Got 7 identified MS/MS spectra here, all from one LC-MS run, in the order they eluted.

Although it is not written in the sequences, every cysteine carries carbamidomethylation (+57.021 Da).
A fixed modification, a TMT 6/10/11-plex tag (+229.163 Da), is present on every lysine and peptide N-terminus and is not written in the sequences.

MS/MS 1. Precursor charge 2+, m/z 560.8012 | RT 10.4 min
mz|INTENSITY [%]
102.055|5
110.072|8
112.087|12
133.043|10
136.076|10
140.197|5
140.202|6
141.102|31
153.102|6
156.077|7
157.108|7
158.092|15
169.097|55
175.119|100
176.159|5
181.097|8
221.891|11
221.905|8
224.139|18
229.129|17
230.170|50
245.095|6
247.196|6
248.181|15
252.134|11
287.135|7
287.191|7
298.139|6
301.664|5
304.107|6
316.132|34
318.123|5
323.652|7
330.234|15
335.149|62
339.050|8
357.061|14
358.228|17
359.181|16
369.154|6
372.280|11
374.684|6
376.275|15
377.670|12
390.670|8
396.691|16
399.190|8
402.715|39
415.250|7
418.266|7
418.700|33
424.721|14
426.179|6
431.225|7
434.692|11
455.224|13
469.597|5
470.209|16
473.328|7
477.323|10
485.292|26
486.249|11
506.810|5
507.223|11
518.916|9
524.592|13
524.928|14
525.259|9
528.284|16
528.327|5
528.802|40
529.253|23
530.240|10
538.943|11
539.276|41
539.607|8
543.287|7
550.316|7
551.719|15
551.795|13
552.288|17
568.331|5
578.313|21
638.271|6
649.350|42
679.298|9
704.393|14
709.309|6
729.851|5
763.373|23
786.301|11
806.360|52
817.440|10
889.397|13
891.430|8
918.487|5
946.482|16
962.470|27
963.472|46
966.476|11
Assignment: QGYAPAER
Certainty: 99%
Elemental formula: C46[13C]4H78N13[15N]O15 | Order not shown by the fragments: P5-A6
Peak assignments: 102.055 -> imm. E | 112.087 -> imm. R-17 | 136.076 -> imm. Y | 157.108 -> y1-18 | 158.092 -> y1-17 | 175.119 -> y1 | 230.170 -> whole tag | 287.135 -> y2-17 | 298.139 -> PAE internal | 330.234 -> a1 | 358.228 -> b1 | 415.250 -> b2 | 455.224 -> y4-17 | 543.287 -> y5 | 550.316 -> a3 | 551.795 -> parent-18(2+) | 552.288 -> parent-17(2+) | 578.313 -> b3 | 649.350 -> b4 | 763.373 -> y7 | 817.440 -> b6 | 918.487 -> a7 | 946.482 -> b7

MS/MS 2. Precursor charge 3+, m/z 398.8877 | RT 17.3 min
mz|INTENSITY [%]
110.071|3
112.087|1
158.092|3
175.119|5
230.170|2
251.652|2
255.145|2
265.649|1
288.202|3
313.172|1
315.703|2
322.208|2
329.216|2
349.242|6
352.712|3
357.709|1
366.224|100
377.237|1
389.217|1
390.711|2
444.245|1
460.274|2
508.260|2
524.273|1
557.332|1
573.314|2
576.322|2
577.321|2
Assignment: HYLETFR
Certainty: 85%
Elemental formula: C53[13C]4H84N13[15N]O14 | From protein: Uncharacterized protein (DQK91_21755, A0A6P1ZDK0) | Residues: 83-89 | Organism: Oceanidesulfovibrio marinus | Order not shown by the fragments: H1-Y2, L3-F6
Peak assignments: 110.071 -> imm. H | 112.087 -> imm. R-17 | 158.092 -> y1-17 | 175.119 -> y1 | 230.170 -> whole tag | 265.649 -> b2(2+)

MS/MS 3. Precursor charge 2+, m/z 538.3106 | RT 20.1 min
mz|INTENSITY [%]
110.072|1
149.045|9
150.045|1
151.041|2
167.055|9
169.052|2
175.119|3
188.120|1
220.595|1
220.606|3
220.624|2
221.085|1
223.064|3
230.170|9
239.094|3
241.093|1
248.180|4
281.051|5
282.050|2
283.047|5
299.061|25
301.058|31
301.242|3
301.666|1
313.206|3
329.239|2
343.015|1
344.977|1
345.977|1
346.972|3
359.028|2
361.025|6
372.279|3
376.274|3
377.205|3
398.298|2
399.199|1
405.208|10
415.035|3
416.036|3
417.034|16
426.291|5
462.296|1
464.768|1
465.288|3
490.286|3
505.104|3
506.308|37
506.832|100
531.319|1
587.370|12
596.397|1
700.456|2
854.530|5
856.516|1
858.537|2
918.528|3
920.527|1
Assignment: VAM[Oxidation]IPSGR
Certainty: 90%
Elemental formula: C43[13C]4H83N12[15N]O13S | From protein: Prephenate dehydrogenase (DQK91_05030, A0A6P1ZPB1) | Residues: 102-109 | Organism: Oceanidesulfovibrio marinus | Order not shown by the fragments: A2-G7
Peak assignments: 175.119 -> y1 | 230.170 -> whole tag | 301.242 -> a1 | 329.239 -> b1 | 372.279 -> a2 | 399.199 -> y4-17 | 506.308 -> parent-64(2+) | 596.397 -> b4-64

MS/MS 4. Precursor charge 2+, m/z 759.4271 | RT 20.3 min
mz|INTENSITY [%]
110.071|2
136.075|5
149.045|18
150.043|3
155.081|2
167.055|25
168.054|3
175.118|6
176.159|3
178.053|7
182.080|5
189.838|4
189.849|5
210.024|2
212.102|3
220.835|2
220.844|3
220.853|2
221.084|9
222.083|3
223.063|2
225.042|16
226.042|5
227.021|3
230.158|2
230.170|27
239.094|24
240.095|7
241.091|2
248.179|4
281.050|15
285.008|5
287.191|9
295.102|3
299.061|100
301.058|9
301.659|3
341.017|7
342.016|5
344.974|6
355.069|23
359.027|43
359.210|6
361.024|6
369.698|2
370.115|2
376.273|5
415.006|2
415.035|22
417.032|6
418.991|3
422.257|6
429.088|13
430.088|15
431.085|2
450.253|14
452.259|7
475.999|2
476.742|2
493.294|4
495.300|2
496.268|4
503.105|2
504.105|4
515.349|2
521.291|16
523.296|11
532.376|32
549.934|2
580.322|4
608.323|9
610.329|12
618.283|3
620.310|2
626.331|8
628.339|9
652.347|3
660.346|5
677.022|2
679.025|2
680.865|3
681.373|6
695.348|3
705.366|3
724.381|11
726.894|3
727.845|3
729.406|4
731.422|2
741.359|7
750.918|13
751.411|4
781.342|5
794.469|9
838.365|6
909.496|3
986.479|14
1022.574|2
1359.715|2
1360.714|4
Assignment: EHLDFDKR
Certainty: 90%
Elemental formula: C62[13C]8H110N16[15N]2O19 | Order not shown by the fragments: F5-D6
Peak assignments: 110.071 -> imm. H | 175.118 -> y1 | 230.170 -> whole tag | 359.210 -> b1 | 496.268 -> b2 | 515.349 -> y2-17 | 532.376 -> y2 | 580.322 -> y7(2+) | 724.381 -> b4 | 750.918 -> parent-17(2+) | 794.469 -> y4 | 909.496 -> y5 | 986.479 -> b6 | 1022.574 -> y6

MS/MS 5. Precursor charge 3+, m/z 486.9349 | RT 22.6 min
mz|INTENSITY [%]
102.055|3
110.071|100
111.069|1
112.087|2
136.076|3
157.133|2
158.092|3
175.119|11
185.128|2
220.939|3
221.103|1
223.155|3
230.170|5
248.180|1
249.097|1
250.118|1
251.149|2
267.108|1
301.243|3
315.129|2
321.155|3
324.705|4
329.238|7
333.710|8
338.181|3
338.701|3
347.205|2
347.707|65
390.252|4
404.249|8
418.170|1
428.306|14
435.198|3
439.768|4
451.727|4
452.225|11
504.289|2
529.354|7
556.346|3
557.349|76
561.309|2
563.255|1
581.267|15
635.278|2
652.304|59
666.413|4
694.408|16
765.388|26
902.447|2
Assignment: VVEHLAENYR
Certainty: 99%
Elemental formula: C62[13C]4H104N17[15N]O19 | From protein: Threonine synthase (thrC, A0A6P1ZHD2) | Residues: 206-215 | Organism: Oceanidesulfovibrio marinus | Order not shown by the fragments: none
Peak assignments: 102.055 -> imm. E | 110.071 -> imm. H | 112.087 -> imm. R-17 | 136.076 -> imm. Y | 157.133 -> LA-28 internal | 158.092 -> y1-17 | 175.119 -> y1 | 185.128 -> LA internal | 223.155 -> HL-28 internal | 230.170 -> whole tag | 249.097 -> EH-18 internal | 251.149 -> HL internal | 267.108 -> EH internal | 301.243 -> a1 | 315.129 -> AEN internal | 321.155 -> y2-17 | 329.238 -> b1 | 338.181 -> y2 | 338.701 -> b4-18(2+) | 347.707 -> b4(2+) | 404.249 -> b5(2+) | 428.306 -> b2 | 435.198 -> y3-17 | 439.768 -> b6(2+) | 451.727 -> y7(2+) | 452.225 -> y3 | 504.289 -> b7(2+) | 529.354 -> a3 | 557.349 -> b3 | 561.309 -> b8(2+) | 563.255 -> y4-18 | 581.267 -> y4 | 635.278 -> y5-17 | 652.304 -> y5 | 666.413 -> a4 | 694.408 -> b4 | 765.388 -> y6 | 902.447 -> y7

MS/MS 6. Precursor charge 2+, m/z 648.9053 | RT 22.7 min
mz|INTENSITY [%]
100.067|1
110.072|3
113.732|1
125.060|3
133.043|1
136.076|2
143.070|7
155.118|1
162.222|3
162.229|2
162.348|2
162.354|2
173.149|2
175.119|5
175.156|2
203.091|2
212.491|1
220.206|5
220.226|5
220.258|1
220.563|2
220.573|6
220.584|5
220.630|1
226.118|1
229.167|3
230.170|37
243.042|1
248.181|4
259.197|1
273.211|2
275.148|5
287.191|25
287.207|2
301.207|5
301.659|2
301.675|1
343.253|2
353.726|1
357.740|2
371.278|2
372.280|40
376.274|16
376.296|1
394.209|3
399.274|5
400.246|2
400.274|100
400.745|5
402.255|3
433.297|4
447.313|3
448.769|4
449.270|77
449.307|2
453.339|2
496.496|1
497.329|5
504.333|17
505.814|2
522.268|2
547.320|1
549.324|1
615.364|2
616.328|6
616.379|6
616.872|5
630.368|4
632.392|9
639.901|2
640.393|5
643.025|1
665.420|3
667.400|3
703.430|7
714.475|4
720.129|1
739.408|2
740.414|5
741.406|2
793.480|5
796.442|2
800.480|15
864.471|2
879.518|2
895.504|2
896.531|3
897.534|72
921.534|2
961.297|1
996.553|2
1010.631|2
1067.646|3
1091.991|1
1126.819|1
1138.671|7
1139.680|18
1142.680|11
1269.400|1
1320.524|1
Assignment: GLPPAQGAK
Certainty: 99%
Elemental formula: C53[13C]8H103N13[15N]2O15 | Order not shown by the fragments: none
Peak assignments: 230.170 -> whole tag | 259.197 -> a1 | 287.191 -> b1 | 372.280 -> a2 | 376.274 -> y1 | 394.209 -> PPAQ internal | 400.274 -> b2 | 400.745 -> y6(2+) | 447.313 -> y2 | 449.270 -> y7(2+) | 497.329 -> b3 | 504.333 -> y3 | 505.814 -> y8(2+) | 522.268 -> PPAQGA internal | 615.364 -> y4-17 | 632.392 -> y4 | 639.901 -> parent-18(2+) | 640.393 -> parent-17(2+) | 665.420 -> b5 | 703.430 -> y5 | 793.480 -> b6 | 800.480 -> y6 | 897.534 -> y7 | 921.534 -> b8 | 1010.631 -> y8

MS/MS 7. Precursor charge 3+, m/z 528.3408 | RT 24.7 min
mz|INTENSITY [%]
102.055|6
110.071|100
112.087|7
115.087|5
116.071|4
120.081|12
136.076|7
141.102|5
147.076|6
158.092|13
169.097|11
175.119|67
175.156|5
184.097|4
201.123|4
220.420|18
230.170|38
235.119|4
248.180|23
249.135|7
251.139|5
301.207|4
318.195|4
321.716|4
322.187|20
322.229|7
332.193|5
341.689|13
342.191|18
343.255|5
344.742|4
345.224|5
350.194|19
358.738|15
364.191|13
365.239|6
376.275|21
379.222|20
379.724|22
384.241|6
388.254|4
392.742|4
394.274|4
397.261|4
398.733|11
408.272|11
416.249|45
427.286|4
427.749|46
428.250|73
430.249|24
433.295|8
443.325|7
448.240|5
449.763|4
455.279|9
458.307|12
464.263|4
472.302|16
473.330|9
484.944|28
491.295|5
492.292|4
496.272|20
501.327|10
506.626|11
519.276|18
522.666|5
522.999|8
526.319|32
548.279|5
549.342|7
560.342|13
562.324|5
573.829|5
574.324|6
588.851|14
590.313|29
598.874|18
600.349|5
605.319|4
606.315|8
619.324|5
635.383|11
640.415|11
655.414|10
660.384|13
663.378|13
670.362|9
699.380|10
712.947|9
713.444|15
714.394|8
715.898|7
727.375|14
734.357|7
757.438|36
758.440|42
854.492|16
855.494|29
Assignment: KEVQPGVIVR
Certainty: 90%
Elemental formula: C66[13C]8H129N17[15N]2O18 | From protein: Translation initiation factor IF-2 (infB, A0A6P1ZGM7) | Residues: 62-71 | Organism: Oceanidesulfovibrio marinus | Order not shown by the fragments: K1-E2, P5-G6
Peak assignments: 102.055 -> imm. E | 112.087 -> imm. R-17 | 158.092 -> y1-17 | 175.119 -> y1 | 230.170 -> whole tag | 358.738 -> b2(2+) | 408.272 -> b3(2+) | 472.302 -> b4(2+) | 522.666 -> parent-17(3+) | 522.999 -> parent-17(3+) iso1 | 549.342 -> b6(2+) | 598.874 -> b7(2+) | 640.415 -> y6 | 655.414 -> b8(2+)
Probably mixed in: AM[Oxidation]AAHPPAMLVAR (3+, m/z 527.63): 345.224 -> y3 | 448.240 -> b2 | 458.307 -> y4 | 519.276 -> b3 | 590.313 -> b4 | 660.384 -> y6 | 727.375 -> b5 | 757.438 -> y7 | 854.492 -> y8

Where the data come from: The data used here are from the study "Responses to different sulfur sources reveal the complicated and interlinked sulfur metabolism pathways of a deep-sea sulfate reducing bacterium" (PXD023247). Species: Oceanidesulfovibrio marinus. Sample conditions: run type: fraction series; strain: CS1; material: cells. Peptides were produced with trypsin as the protease. Spectra from Q Exactive Plus, fragmentation method HCD.